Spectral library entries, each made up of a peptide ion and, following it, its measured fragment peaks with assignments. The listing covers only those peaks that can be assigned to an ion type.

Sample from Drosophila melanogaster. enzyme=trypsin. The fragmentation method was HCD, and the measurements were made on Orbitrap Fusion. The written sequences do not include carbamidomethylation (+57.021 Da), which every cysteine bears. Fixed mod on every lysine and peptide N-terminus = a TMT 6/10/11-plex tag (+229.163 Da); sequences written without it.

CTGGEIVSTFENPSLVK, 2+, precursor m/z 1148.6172
picco 120.081: 11 imm(F)
picco 230.170: 87 cleaved tag
picco 244.091: 4 internal EN
picco 280.165: 4 internal PSL-H2O
picco 298.176: 6 internal PSL
picco 345.140: 4 internal TGGE
picco 362.205: 20 a1
picco 376.275: 74 y1
picco 390.200: 28 b1
picco 391.160: 4 internal FEN
picco 463.254: 10 a2
picco 475.344: 39 y2
picco 491.248: 16 b2
picco 548.271: 10 b3
picco 588.428: 20 y3
picco 605.292: 12 b4
picco 675.461: 8 y4
picco 706.339: 29 a5
picco 734.334: 100 b5
picco 754.502: 5 y5-H2O
picco 772.513: 86 y5
picco 819.423: 17 a6
picco 847.418: 79 b6
picco 869.527: 4 y6-NH3
picco 886.556: 23 y6
picco 918.497: 5 a7
picco 946.486: 55 b7
picco 997.593: 4 y7-H2O
picco 1005.520: 5 a8
picco 1015.509: 10 b8-H2O
picco 1015.599: 9 y7
picco 1033.518: 24 b8
picco 1116.554: 19 b9-H2O
picco 1134.565: 20 b9
picco 1139.610: 8 p-H2O 2+
picco 1162.665: 12 y8
picco 1253.635: 7 a10
picco 1263.613: 5 b10-H2O
picco 1281.632: 13 b10
picco 1350.748: 17 y10
picco 1382.682: 4 a11
picco 1410.678: 23 b11
picco 1449.816: 7 y11
picco 1496.724: 5 a12
picco 1506.698: 4 b12-H2O
picco 1524.720: 36 b12
picco 1562.897: 6 y12
picco 1708.806: 5 b14
picco 1821.884: 7 b15
Probability: 0.99